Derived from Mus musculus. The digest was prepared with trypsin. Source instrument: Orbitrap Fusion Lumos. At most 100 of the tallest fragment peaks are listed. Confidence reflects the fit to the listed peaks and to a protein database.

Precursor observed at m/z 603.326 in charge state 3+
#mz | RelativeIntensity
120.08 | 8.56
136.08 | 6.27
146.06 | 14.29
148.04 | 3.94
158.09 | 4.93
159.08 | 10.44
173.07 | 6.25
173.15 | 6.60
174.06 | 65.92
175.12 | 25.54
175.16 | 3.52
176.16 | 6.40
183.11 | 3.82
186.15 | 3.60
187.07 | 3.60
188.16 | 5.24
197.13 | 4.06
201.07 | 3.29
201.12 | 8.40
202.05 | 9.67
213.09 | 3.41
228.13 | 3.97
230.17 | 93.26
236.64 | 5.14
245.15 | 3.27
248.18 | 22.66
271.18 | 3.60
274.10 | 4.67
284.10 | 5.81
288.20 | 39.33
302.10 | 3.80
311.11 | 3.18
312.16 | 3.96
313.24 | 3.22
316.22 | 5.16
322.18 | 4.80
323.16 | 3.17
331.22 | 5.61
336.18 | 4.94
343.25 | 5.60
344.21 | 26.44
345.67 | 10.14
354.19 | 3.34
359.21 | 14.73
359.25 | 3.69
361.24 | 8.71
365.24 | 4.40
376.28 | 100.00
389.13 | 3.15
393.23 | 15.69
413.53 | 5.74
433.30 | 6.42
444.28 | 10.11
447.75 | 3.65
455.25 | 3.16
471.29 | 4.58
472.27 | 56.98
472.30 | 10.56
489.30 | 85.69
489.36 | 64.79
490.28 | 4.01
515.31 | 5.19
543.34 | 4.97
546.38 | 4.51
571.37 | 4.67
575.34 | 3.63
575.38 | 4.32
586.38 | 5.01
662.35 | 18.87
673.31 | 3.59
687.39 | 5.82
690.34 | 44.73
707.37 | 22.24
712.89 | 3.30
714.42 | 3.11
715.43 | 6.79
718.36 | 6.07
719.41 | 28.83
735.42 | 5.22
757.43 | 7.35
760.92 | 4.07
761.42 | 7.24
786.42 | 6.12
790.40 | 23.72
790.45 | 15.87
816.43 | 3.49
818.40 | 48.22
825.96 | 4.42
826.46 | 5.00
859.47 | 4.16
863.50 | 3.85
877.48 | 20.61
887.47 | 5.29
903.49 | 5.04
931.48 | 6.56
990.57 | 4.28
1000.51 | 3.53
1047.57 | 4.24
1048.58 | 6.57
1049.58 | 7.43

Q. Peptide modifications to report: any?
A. Yes, modified as follows: a TMT 6/10/11-plex tag on the N-terminus, dioxidation on W3 and a TMT 6/10/11-plex tag on K11.

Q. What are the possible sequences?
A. [+229.1629]-NQW[+31.9898]QLSADDLK[+229.1629]
ID confidence: highly likely, 90%
Other contenders: none

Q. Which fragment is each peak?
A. 230.17 [intact tag] | 274.10 [int. SAD] | 302.10 [int. ADD] | 316.22 [a1] | 344.21 [b1] | 359.25 [y1-NH3] | 376.28 [y1] | 389.13 [int. SADD] | 444.28 [a2] | 455.25 [b2-NH3] | 472.27 [b2] | 489.36 [y2] | 586.38 [y3-H2O] | 662.35 [a3] | 673.31 [b3-NH3] | 690.34 [b3] | 719.41 [y4] | 790.40 [a4] | 790.45 [y5] | 818.40 [b4] | 859.47 [y6-H2O] | 877.48 [y6] | 903.49 [a5] | 931.48 [b5] | 990.57 [y7] | 1000.51 [b6-H2O]

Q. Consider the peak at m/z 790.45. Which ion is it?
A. That's y5 at m/z 790.45, in other words the last 5 residues (ADDLK), charge 1+.